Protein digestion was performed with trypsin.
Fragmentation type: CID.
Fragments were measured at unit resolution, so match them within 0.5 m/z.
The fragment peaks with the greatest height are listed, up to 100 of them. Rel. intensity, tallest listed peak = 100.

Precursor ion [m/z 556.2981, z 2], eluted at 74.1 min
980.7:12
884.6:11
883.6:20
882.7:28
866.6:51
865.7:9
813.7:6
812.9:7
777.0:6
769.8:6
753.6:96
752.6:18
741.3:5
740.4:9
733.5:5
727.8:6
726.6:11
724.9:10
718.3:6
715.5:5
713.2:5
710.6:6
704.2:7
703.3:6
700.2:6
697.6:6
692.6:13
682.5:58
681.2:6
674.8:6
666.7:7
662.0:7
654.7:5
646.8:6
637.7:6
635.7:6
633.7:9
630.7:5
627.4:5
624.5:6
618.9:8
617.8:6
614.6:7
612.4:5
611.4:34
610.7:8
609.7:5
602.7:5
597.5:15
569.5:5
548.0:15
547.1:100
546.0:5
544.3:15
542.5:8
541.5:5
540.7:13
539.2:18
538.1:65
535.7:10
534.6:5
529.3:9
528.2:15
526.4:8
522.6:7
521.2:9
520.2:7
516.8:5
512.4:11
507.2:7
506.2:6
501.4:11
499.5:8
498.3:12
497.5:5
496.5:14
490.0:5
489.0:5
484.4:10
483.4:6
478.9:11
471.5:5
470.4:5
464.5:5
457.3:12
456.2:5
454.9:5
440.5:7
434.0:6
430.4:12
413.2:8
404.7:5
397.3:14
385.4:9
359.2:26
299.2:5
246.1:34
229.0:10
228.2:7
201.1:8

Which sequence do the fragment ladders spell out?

The precursor is at m/z 556.2981, its charge is 2+, and its neutral mass is 1110.582 Da.

y fragments, read from the C-terminus, starting with one water and one proton (19.018):
y ion 498.3: +479.3 = a gap of unknown composition
y ion 611.4: +113.1 = L/I
y ion 682.5: +71.1 = A
y ion 753.6: +71.1 = A
y ion 866.6: +113.0 = L/I
y ion 980.7: +114.1 = N
Delta mass, final y ion to intact peptide (MH+): 130.9 = M

In the b series, reading runs from the N-terminus and begins at a proton (1.007):
b2 246.1: +245.1 = possibly M + N
b3 359.2: +113.1 = L/I
b4 430.4: +71.2 = A
b5 501.4: +71.0 = A
b6 614.6: +113.2 = L/I
MH+ less water exceeds the last b ion by 479.0, corresponding to a gap of unknown composition

Partial sequence: MNLAAL[479.3]. Each L may be isoleucine.

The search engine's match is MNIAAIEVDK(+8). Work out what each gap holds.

EVDK(+8) accounts for the 479.3 gap (calc. 479.247).
Total: 1110.583 Da calculated, 1110.582 Da from the precursor.

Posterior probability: 99%
Assigned peaks: y(4)+ (498.3), y(5)+ +I (611.4), y(6)+ +A (682.5), y(7)+ +A (753.6), y(8)+ +I (866.6), y(9)+ +N (980.7), b(2)+ +MN (246.1), b(3)+ +I (359.2), b(4)+ +A (430.4), b(5)+ +A (501.4), b(6)+ +I (614.6), b(2)-H2O+ (228.2), b(4)-NH3+ (413.2), b(5)-H2O+ (483.4), b(6)-NH3+ (597.5), a(7)+ (715.5), precursor-H2O++ (547.1), y(5)+ M+1 (612.4)